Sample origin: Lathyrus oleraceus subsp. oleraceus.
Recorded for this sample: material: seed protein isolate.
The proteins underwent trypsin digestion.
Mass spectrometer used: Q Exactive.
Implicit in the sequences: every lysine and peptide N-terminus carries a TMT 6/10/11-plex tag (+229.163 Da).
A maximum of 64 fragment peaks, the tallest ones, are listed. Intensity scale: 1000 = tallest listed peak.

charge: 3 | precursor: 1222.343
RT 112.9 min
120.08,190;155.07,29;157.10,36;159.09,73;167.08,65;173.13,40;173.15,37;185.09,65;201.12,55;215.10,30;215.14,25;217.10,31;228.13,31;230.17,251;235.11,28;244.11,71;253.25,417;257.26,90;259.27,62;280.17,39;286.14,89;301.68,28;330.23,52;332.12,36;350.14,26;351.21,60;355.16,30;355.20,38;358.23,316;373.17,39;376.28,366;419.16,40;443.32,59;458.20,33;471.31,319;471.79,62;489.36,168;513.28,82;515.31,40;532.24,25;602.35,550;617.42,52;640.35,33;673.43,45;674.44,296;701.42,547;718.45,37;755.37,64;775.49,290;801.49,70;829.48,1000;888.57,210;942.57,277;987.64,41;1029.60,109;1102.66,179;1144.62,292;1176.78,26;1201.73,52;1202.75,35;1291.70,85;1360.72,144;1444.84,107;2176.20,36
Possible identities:
1. QIMVQISDFSIGDLFPSLGWVDVLTGQIK (prob. 99%)
Monoisotopic mass: 3663.9992 Da; Protein's organism: Pisum sativum; Residues whose order the peaks leave open: S10-L18, G19-W20
Assignments: 829.48 = b5+, 602.35 = b3+, 701.42 = b4+, 376.28 = y1+, 471.31 = b2+, 358.23 = b1+, 674.44 = y4+, 1144.62 = b8+, 775.49 = y5+, 942.57 = b6+, 230.17 = tag ion, 888.57 = y6+, 120.08 = imm(F), 1102.66 = y8+, 489.36 = y2+, 1360.72 = b10-H2O+, 1029.60 = b7+, 1444.84 = y11+, 286.14 = int(IGD), 1291.70 = b9+, 159.09 = imm(W), 244.11 = int(GW), 801.49 = a5+, 167.08 = int(PS-H2O), 185.09 = int(PS), 443.32 = a2+, 201.12 = int(IS), 617.42 = y3+, 1201.73 = y9+, 330.23 = a1+, 673.43 = a4+, 987.64 = y7+, 173.13 = int(IS-CO), 373.17 = int(SIGD), 355.20 = int(PSLG), 157.10 = int(PS-CO), 332.12 = int(SDF-H2O), 640.35 = int(PSLGWV), 458.20 = int(GWVD), 228.13 = int(VQ), 217.10 = int(FS-H2O), 215.10 = int(VD), 235.11 = int(FS), 350.14 = int(SDF), 215.14 = int(LT)